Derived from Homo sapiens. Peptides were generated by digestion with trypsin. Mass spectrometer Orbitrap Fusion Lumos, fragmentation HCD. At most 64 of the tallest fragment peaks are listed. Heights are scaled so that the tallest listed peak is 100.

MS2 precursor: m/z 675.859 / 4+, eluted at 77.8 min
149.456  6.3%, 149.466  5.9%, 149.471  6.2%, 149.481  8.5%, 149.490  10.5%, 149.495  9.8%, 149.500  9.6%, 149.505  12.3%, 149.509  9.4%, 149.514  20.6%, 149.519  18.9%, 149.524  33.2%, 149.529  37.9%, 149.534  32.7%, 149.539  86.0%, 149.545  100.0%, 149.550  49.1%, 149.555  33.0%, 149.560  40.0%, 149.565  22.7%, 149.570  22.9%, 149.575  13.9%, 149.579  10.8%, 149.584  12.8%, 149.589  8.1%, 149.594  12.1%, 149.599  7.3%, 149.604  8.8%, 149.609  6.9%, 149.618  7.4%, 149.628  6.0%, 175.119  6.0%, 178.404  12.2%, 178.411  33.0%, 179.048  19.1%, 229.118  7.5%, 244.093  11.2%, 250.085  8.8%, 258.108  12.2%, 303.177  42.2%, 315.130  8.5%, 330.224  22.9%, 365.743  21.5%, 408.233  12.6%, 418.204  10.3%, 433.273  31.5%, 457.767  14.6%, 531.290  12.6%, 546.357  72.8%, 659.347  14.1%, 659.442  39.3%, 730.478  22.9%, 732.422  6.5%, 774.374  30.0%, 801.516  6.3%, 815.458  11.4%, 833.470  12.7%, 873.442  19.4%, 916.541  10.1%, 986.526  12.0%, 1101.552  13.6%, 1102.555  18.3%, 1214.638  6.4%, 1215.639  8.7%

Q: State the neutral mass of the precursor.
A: Evaluating 4 × (m/z − 1.00728) gives 2699.407 Da.

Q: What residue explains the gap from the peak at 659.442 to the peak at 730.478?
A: The separation is 71.036, consistent with alanine (A) at residue mass 71.037.

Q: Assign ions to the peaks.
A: y1 (175.119), y2 (303.177), y3 (418.204), y4 (531.290), y5 (659.347), y6 (774.374), y7 (873.442), y8 (986.526), y9 (1101.552), y10 (1214.638), b1 (433.273), b2 (546.357), b3 (659.442), b4 (730.478), b5 (801.516), b6 (916.541), internal-DAG (244.093), internal-AAD (258.108), internal-ADAG (315.130), y9 isotope (1102.555), y10 isotope (1215.639)

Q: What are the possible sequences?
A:
1. [TMTpro]-QILAADAGADAGQLDLVDQIDQR (99%)

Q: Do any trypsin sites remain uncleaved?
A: The peptide contains none.

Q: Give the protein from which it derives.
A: Zinc finger and BTB domain-containing protein 7A (ZBTB7A, O95365), residues 130 to 152.

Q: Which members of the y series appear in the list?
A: y1, y2, y3, y4, y5, y6, y7, y8, y9 and y10.

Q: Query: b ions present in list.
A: b1, b2, b3, b4, b5 and b6.